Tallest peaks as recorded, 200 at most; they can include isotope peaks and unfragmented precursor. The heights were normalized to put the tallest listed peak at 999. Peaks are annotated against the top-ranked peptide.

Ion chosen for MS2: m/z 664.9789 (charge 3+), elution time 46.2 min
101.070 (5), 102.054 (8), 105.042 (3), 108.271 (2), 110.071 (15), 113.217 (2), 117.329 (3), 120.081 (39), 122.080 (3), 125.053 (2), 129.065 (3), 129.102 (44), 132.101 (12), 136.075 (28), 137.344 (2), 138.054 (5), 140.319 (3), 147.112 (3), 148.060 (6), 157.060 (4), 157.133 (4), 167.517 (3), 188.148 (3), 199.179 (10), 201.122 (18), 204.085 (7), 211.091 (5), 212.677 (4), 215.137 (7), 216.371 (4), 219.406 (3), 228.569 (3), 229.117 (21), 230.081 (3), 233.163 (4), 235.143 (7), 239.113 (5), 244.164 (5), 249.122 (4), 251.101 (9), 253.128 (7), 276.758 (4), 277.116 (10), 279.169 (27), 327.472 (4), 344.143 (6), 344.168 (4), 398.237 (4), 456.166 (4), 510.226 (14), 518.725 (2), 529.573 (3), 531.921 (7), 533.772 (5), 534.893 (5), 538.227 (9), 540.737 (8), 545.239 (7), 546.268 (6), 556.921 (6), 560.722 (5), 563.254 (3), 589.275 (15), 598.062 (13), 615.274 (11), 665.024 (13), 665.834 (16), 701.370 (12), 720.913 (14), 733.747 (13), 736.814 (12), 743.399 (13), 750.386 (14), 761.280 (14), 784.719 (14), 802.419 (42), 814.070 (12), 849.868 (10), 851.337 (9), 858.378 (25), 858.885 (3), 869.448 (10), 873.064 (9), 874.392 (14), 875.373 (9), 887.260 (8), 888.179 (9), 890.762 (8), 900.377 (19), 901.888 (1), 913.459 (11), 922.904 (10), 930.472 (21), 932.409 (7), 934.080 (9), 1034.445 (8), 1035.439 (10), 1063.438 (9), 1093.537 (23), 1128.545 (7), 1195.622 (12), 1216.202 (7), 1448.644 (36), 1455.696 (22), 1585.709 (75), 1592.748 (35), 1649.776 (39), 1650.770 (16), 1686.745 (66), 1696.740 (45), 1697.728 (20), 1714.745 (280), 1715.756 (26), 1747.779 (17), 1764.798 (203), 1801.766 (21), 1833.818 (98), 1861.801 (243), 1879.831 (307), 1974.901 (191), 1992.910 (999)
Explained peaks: 101.070 = imm(Q), 102.054 = imm(E), 110.071 = imm(H), 120.081 = imm(F), 132.101 = y1, 136.075 = imm(Y), 201.122 = a2, 229.117 = b2, 239.113 = HT internal, 249.122 = TF internal, 277.116 = EF internal, 279.169 = y2, 344.143 = b3, 510.226 = a5, 538.227 = b5, 701.370 = y5, 802.419 = y6, 874.392 = y14-NH3++, 900.377 = b8, 913.459 = y7-NH3, 922.904 = b15-NH3++, 930.472 = y7, 1063.438 = b9, 1093.537 = y8, 1448.644 = b12, 1455.696 = y11, 1585.709 = b13, 1592.748 = y12, 1649.776 = y13, 1650.770 = y13 13C, 1686.745 = a14, 1696.740 = b14-H2O, 1714.745 = b14, 1715.756 = b14 13C, 1747.779 = y14-NH3, 1764.798 = y14, 1833.818 = a15, 1861.801 = b15, 1879.831 = y15, 1992.910 = prec
Suggested sequence: LDDGHTFNYQTRHEFL
Probability: 0.99
Alternatives: none close
Molecular formula: C89H125N25O28
Theoretical neutral mass: 1991.9126 Da
Mass error: +1.1 ppm
Explained intensity: 78%
Backbone bonds with an ion: 13 of 15
Organism: Bos taurus
Order not shown by the fragments: T6-N8

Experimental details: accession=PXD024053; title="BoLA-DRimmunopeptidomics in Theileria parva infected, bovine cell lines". Species of origin: Bos taurus. No enzymatic digestion preceded the measurement of these peptides.